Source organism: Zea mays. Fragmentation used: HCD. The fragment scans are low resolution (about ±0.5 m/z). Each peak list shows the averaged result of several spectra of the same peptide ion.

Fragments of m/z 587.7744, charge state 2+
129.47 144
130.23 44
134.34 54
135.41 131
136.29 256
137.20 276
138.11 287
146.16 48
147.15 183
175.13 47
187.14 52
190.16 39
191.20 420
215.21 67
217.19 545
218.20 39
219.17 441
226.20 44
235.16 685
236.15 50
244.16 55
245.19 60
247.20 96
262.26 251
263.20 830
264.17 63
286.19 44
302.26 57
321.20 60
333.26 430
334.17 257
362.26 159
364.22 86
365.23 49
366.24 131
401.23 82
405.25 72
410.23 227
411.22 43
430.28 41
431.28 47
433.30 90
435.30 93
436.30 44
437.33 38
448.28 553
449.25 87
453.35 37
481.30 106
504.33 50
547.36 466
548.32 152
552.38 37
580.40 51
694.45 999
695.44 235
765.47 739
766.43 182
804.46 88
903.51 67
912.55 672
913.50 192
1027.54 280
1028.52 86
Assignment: FDFAFVDADK
Estimated confidence: high
PTMs: none; Formula: C56H75N11O17; Monoisotopic mass: 1173.5342 Da; Share of listed intensity explained: 61%; Bonds covered: 9 of 9; Protein's organism: Zea mays
Ion assignments:
129.47 144 n/a
130.23 44 n/a
134.34 54 n/a
135.41 131 n/a
136.29 256 n/a
137.20 276 n/a
138.11 287 n/a
146.16 48 n/a
147.15 183 y1
175.13 47 n/a
187.14 52 n/a
190.16 39 n/a
191.20 420 n/a
215.21 67 n/a
217.19 545 n/a
218.20 39 n/a
219.17 441 n/a
226.20 44 n/a
235.16 685 a2
236.15 50 n/a
244.16 55 y2-18
245.19 60 n/a
247.20 96 n/a
262.26 251 y2
263.20 830 b2
264.17 63 n/a
286.19 44 n/a
302.26 57 n/a
321.20 60 n/a
333.26 430 y3
334.17 257 n/a
362.26 159 n/a
364.22 86 n/a
365.23 49 n/a
366.24 131 n/a
401.23 82 n/a
405.25 72 n/a
410.23 227 b3
411.22 43 b3 M+1
430.28 41 y4-18
431.28 47 y4-17
433.30 90 n/a
435.30 93 n/a
436.30 44 n/a
437.33 38 n/a
448.28 553 y4
449.25 87 y4 M+1
453.35 37 a4
481.30 106 b4
504.33 50 n/a
547.36 466 y5
548.32 152 y5 M+1
552.38 37 n/a
580.40 51 n/a
694.45 999 y6
695.44 235 y6 M+1
765.47 739 y7
766.43 182 y7 M+1
804.46 88 n/a
903.51 67 n/a
912.55 672 y8
913.50 192 b8
1027.54 280 y9
1028.52 86 n/a